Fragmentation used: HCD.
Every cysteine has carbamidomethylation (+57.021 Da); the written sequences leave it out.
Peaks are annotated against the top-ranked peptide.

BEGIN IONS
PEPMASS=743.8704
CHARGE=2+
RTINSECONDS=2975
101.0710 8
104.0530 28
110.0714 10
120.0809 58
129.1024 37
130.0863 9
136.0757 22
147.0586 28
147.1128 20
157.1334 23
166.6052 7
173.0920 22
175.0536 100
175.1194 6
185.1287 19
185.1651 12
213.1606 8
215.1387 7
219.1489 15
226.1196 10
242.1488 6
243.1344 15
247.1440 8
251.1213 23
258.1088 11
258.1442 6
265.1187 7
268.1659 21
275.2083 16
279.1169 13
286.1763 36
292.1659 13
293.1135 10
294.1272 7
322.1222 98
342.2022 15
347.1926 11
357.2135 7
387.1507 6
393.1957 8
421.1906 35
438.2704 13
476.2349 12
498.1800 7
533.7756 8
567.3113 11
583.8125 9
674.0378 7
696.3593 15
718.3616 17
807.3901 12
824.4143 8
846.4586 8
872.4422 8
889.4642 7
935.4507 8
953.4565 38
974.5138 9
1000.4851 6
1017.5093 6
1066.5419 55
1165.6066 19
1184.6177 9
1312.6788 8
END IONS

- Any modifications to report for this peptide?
  Yes, report carbamylation on the N-terminus.

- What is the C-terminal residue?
  Lysine, symbol K.

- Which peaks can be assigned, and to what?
  175.0536 (b1), 322.1222 (b2), 120.0809 (imm. F), 1066.5419 (y8), 953.4565 (y7), 129.1024 (y1-H2O), 421.1906 (b3), 104.0530 (imm. M), 147.0586 (a1), 136.0757 (imm. Y), 147.1128 (y1), 1165.6066 (y9), 275.2083 (y2), 219.1489 (internal-FV-CO), 342.2022 (internal-VLE), 696.3593 (y5), 243.1344 (internal-LE), 438.2704 (y3), 292.1659 (internal-YK), 185.1651 (internal-VL-CO), 807.3901 (y6-NH3), 567.3113 (y4), 258.1088 (internal-EQ), 293.1135 (internal-EY), 130.0863 (y1-NH3), 213.1606 (internal-VL), 247.1440 (internal-FV), 824.4143 (y6), 935.4507 (y7-H2O), 1312.6788 (y10), 101.0710 (imm. Q), 393.1957 (a3), 533.7756 (y8++), 215.1387 (internal-LE-CO), 265.1187 (internal-EY-CO), 294.1272 (a2), 387.1507 (internal-EQE)

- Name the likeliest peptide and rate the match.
  [Carbamyl]-MFVLEQEEYKK
Est. probability: 99%

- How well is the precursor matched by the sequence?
  We calculate m/z 743.8660, so the error is +6.0 ppm.